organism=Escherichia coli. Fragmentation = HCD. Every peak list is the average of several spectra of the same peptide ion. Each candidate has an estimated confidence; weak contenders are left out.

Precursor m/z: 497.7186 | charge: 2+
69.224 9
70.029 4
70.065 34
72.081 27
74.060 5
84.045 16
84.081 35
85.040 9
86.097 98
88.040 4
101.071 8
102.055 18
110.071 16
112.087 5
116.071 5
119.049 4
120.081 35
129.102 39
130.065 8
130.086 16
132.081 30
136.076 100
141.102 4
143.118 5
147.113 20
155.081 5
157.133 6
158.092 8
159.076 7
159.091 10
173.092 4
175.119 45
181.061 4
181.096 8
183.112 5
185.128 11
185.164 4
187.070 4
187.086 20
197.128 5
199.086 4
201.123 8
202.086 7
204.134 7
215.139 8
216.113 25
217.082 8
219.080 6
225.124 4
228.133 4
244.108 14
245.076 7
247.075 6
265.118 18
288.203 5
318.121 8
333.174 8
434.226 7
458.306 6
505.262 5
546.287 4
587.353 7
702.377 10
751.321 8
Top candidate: GWDMATGEK
Certainty: high
Lower-ranked matches: none
Formula: C42H63N11O15S
Backbone bonds with an ion: 5 of 8
From protein: DNA-cytosine methyltransferase (dcm, P0AED9)
Protein's organism: Escherichia coli
Order taken from the database: G1-W2, D3-M4, G7-E8
Assignments:
m/z 147.11: y1+
m/z 333.17: y3+
m/z 434.23: y4+
m/z 505.26: y5+
m/z 751.32: y7+
m/z 244.11: b2+
m/z 129.10: y1-H2O+
m/z 130.09: y1-NH3+
m/z 216.11: a2+
m/z 74.06: imm T
m/z 84.05: imm E-H2O
m/z 84.08: imm K-NH3
m/z 88.04: imm D
m/z 102.06: imm E
m/z 159.09: imm W